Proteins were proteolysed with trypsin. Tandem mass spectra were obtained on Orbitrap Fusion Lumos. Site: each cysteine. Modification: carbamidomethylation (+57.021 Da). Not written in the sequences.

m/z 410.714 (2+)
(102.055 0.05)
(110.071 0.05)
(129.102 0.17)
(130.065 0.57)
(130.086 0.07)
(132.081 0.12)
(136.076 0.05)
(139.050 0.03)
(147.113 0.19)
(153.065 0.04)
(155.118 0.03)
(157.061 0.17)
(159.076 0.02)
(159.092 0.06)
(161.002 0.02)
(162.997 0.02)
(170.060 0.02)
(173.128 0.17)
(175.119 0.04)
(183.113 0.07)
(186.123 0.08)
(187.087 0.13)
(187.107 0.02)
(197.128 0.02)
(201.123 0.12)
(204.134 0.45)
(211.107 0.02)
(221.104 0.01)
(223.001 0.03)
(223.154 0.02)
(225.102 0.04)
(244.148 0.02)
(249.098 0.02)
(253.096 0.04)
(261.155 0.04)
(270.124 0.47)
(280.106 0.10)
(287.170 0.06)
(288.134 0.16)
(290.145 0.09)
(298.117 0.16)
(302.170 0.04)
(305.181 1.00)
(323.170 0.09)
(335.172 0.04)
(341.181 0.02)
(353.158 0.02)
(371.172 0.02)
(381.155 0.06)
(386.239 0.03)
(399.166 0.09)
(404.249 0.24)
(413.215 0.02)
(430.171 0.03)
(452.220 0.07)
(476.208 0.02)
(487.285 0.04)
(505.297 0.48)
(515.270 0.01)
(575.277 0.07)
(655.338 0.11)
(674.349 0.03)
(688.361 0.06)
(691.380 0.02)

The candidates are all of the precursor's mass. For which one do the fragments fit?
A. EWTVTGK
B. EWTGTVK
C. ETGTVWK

Option A.

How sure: 99%
Matched peaks: 102.055 is a1 | 129.102 is y1-H2O | 130.086 is y1-NH3 | 147.113 is y1 | 159.076 is TG internal | 159.092 is W immonium | 173.128 is TV-CO internal | 183.113 is TV-H2O internal | 186.123 is y2-H2O | 187.107 is y2-NH3 | 201.123 is TV internal | 204.134 is y2 | 244.148 is y5-H2O^2 | 287.170 is y3-H2O | 288.134 is a2 | 298.117 is b2-H2O | 302.170 is TVT internal | 305.181 is y3 | 386.239 is y4-H2O | 399.166 is b3-H2O | 404.249 is y4 | 487.285 is y5-H2O | 505.297 is y5 | 674.349 is y6-NH3 | 691.380 is y6